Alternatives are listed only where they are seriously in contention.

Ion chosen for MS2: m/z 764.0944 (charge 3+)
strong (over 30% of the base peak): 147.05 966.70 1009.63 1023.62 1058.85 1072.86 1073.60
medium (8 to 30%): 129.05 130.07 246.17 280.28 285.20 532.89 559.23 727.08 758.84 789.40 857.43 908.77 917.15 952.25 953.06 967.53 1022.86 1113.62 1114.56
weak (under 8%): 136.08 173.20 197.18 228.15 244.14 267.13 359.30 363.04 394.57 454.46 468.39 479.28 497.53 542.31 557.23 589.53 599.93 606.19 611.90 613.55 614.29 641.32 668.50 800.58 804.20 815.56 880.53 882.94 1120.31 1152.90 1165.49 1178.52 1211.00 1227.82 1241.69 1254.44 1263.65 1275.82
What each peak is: 147.05: y1, 246.17: y2, 359.30: y3, 1113.62: y10, 557.23: y10^2+, 542.31: b5, 641.32: b6, 468.39: b8^2+, 532.89: b9^2+, 589.53: b10^2+, 917.15: b16^2+, 966.70: b17^2+, 1022.86: b18^2+, 1072.86: b19^2+, 228.15: y2-H2O, 1114.56: y10 isotope
Assignment: AGQREVFFELNGQLRSVLVK
Reliability: 98%
Not ruled out: none
Modifications: none
Precursor mass error: +0.9 ppm
Share of listed intensity explained: 32%
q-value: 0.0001
Neutral mass: 2289.261 Da

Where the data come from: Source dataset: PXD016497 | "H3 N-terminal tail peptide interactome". The analysed material came from Xenopus laevis. Sample conditions: material: egg extract; extract: biotinylated H3.3 N-terminal tail peptide pull-down, streptavidin beads. The protease here was trypsin. Measured on Orbitrap Fusion (HCD). Expect fragment mass errors of up to 0.5 m/z.